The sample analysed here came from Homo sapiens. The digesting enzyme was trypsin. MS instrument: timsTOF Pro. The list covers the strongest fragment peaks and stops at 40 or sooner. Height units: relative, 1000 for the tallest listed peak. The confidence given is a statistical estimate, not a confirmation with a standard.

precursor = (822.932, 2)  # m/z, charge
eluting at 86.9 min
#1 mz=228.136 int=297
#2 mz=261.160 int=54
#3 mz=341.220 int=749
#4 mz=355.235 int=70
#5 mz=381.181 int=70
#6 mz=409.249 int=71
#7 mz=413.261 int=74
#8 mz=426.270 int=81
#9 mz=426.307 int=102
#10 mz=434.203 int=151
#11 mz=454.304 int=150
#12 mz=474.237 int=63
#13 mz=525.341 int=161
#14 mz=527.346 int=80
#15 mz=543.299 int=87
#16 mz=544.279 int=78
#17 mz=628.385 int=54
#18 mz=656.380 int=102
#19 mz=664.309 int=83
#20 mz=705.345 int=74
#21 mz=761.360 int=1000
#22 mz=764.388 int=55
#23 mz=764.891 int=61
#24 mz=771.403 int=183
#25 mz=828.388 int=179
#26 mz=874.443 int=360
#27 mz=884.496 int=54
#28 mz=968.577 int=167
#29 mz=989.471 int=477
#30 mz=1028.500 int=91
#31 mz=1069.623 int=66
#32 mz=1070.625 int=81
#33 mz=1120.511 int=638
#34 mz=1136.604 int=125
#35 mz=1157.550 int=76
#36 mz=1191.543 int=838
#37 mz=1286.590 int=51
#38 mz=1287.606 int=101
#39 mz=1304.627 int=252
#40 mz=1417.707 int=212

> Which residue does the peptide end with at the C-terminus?
R (arginine).

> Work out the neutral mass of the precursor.
Neutral mass: 1643.849 Da; formula: (m/z − 1.00728) × 2.

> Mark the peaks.
b(2) (228.136), b(3) (341.220), int QLI (355.235), y(7)++ (381.181), int QLIA (426.270), a(4) (426.307), y(4) (434.203), b(4) (454.304), b(5) (525.341), a(6) (628.385), b(6) (656.380), y(6) (664.309), y(7) (761.360), y(14)-H2O++ (764.388), y(14)-NH3++ (764.891), b(7) (771.403), y(8) (874.443), b(8) (884.496), y(9) (989.471), y(10) (1120.511), y(11) (1191.543), y(12)-NH3 (1287.606), y(12) (1304.627), y(13) (1417.707)

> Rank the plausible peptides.
* VQLIAMDLPMVSGDR, probability 0.99
Probable co-eluting peptide: IFVEESIYDEFVR, 2+, precursor 823.41. Ions: b(2) (261.160), b(6) (705.345), y(6) (828.388), y(8) (1028.500), y(9) (1157.550), y(10) (1286.590)